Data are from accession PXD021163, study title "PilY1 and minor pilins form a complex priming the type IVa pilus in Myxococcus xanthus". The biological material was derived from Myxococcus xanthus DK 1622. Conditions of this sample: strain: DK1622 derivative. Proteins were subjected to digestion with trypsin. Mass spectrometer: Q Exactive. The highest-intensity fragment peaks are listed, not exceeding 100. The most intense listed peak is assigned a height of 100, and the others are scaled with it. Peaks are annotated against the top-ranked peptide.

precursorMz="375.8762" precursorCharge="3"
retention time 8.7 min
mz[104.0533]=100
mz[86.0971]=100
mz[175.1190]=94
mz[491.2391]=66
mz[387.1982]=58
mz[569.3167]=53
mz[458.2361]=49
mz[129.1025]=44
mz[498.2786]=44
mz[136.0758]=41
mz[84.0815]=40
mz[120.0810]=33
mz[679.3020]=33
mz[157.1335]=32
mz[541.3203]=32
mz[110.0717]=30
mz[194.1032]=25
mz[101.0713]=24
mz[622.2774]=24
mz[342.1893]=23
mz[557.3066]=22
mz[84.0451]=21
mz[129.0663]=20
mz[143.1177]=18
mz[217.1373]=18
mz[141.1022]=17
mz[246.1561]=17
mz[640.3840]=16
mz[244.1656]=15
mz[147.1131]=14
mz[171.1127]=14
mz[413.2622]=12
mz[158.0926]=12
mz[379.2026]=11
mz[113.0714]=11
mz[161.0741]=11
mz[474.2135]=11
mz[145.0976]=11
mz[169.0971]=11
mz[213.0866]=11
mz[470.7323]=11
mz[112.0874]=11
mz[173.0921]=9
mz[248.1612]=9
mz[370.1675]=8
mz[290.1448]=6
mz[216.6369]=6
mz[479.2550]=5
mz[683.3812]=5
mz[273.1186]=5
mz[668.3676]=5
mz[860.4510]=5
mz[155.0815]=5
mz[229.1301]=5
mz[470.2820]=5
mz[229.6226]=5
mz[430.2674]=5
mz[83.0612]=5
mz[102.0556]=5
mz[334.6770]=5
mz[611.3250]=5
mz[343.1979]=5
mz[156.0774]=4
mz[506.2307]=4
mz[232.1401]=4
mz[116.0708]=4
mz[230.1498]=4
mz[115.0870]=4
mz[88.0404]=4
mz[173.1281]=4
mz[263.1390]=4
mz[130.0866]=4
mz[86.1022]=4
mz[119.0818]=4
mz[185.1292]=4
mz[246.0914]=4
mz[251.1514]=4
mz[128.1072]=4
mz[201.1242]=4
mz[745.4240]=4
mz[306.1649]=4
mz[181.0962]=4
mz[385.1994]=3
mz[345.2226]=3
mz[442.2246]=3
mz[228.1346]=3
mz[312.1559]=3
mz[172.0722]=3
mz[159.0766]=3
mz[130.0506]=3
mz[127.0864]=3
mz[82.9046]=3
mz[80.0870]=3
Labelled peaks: {"175.1190": "y(1)", "387.1982": "y(3)", "569.3167": "b(7)", "458.2361": "y(4)", "498.2786": "b(6)", "541.3203": "a(7)", "194.1032": "y(3)++", "342.1893": "b(4)", "557.3066": "y(5)", "158.0926": "y(1)-NH3", "112.0874": "imm R-NH3", "370.1675": "y(3)-NH3", "290.1448": "y(2)", "273.1186": "y(2)-NH3", "470.2820": "a(6)", "229.6226": "y(4)++", "88.0404": "imm D", "306.1649": "y(6)-NH3++", "228.1346": "int(AGV)"}
Likeliest peptide: RGAGVGAVAPDR 0.99
PTMs: none | Monoisotopic mass: 1124.6051 Da | Mass error: +1.5 ppm | Neutral mass: 1124.607 Da | Stretches of unproven order: R1-G4, V5-G6